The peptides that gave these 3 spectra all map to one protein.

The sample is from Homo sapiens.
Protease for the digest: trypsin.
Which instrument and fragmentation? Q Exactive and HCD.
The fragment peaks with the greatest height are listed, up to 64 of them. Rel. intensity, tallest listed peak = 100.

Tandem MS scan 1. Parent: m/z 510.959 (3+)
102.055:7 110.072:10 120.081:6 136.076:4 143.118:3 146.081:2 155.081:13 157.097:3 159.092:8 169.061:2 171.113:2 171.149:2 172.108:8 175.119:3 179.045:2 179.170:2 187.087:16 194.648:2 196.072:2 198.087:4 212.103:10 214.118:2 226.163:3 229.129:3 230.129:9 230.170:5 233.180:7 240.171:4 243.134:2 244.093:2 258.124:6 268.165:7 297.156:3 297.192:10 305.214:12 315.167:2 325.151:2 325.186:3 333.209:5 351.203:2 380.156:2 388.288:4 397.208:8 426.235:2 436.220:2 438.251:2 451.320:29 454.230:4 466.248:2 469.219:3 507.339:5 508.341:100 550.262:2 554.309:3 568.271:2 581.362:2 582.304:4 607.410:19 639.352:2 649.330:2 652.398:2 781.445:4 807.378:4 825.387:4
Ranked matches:
* AWGPGLEGGVVGK(tmtpro) - secure
Annotated peaks:
* 451.320 = y1
* 226.163 = y1 2+
* 508.341 = y2
* 607.410 = y3
* 258.124 = b2
* 469.219 = b5
* 582.304 = b6
* 825.387 = b9
* 807.378 = b9-H2O
* 230.129 = a2
* 554.309 = a6
* 143.118 = internal GL-CO
* 155.081 = internal GP
* 157.097 = internal GV
* 171.113 = internal GL
* 212.103 = internal GPG
* 214.118 = internal GGV
* 243.134 = internal LE
* 244.093 = internal EGG
* 268.165 = internal PGL
* 325.186 = internal GPGL
* 397.208 = internal PGLE
* 454.230 = internal PGLEG
* 102.055 = imm(E)
* 159.092 = imm(W)
* 305.214 = cleaved tag

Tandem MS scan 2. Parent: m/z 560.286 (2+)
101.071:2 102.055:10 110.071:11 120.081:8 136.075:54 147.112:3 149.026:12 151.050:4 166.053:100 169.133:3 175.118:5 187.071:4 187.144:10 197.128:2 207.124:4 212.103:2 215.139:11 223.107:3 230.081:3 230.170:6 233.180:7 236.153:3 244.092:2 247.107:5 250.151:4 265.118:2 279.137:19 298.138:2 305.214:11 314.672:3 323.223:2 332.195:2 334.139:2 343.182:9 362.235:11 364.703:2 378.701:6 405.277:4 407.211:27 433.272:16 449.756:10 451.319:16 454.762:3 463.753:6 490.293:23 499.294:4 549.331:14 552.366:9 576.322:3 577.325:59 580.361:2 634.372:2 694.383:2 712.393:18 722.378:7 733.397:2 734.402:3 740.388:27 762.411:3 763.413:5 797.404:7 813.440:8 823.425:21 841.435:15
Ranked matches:
* (tmtpro)-GAGSYTIM(ox) - secure
Annotated peaks:
* 166.053 = y1
* 279.137 = y2
* 362.235 = b1
* 433.272 = b2
* 490.293 = b3
* 577.325 = b4
* 740.388 = b5
* 841.435 = b6
* 102.055 = y1-CH4SO
* 215.139 = y2-CH4SO
* 722.378 = b5-H2O
* 823.425 = b6-H2O
* 405.277 = a2
* 549.331 = a4
* 712.393 = a5
* 813.440 = a6
* 247.107 = internal YT-H2O
* 265.118 = internal YT
* 136.075 = imm(Y)
* 305.214 = cleaved tag

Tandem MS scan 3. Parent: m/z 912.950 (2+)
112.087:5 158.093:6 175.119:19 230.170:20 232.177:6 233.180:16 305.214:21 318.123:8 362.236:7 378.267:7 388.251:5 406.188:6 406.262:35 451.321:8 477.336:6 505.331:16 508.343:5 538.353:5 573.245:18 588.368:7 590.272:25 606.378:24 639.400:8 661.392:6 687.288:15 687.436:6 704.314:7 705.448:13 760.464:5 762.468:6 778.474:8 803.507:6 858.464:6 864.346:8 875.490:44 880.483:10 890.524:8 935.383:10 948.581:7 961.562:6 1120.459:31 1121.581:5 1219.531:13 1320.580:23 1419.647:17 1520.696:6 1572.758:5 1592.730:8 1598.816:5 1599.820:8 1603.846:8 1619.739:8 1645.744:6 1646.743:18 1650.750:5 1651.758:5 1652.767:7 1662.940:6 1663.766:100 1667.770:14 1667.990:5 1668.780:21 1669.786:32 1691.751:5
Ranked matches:
* (tmtpro)-TVTVGQAC(cam)NPSAC(cam)R - secure
Annotated peaks:
* 175.119 = y1
* 406.188 = y3
* 590.272 = y5
* 704.314 = y6
* 864.346 = y7
* 935.383 = y8
* 1120.459 = y10
* 1219.531 = y11
* 1320.580 = y12
* 1419.647 = y13
* 406.262 = b1
* 505.331 = b2
* 606.378 = b3
* 705.448 = b4
* 762.468 = b5
* 890.524 = b6
* 961.562 = b7
* 158.093 = y1-NH3
* 318.123 = y2-NH3
* 573.245 = y5-NH3
* 687.288 = y6-NH3
* 588.368 = b3-H2O
* 687.436 = b4-H2O
* 378.267 = a1
* 477.336 = a2
* 112.087 = imm(R-NH3)
* 305.214 = cleaved tag

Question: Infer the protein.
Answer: Filamin-A (FLNA, P21333).